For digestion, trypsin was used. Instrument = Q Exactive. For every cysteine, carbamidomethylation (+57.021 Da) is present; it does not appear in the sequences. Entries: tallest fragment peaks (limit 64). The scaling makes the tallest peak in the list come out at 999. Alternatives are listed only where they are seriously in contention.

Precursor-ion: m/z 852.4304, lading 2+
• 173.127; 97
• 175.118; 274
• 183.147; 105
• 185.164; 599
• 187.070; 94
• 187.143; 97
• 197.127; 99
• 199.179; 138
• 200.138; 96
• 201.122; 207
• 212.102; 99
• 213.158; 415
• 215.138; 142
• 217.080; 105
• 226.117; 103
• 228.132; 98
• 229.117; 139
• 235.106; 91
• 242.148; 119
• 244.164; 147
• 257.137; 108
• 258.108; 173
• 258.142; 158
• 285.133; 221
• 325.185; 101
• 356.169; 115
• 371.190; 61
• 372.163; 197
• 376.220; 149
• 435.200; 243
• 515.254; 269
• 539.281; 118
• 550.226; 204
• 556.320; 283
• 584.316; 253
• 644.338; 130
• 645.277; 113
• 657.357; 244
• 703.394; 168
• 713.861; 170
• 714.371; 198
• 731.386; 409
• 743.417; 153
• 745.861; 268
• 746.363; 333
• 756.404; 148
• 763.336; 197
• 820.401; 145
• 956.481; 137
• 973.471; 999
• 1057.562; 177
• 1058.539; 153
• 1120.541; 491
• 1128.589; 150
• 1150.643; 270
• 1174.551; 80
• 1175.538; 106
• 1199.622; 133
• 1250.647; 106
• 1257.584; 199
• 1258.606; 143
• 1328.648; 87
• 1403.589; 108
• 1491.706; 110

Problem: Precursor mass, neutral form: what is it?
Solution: Multiplying (m/z − 1.00728) by 2 gives a neutral mass of 1702.846 Da.

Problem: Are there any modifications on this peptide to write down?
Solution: No, none to report.

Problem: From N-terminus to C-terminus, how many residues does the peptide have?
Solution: It has 14 residues.

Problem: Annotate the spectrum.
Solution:
550.226 y4
763.336 y6
973.471 y8
1120.541 y9
1257.584 y10
1328.648 y11
1491.706 y12
213.158 b2
376.220 b3
584.316 b5
731.386 b6
258.142 y2-H2O
1250.647 b11-H2O
185.164 a2
556.320 a5
703.394 a6
325.185 int. PIN
356.169 int. AHF
372.163 int. YAH

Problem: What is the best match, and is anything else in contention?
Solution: LVYAHFPINVNCEK
Confidence: confident, 99%

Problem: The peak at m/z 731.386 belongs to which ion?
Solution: At m/z 731.386: b6, corresponding to the first 6 residues (LVYAHF), charge 1+.

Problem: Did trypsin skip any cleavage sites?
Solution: None.

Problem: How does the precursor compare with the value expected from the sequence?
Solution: Referenced to the computed m/z of 852.4323, the error is -2.3 ppm.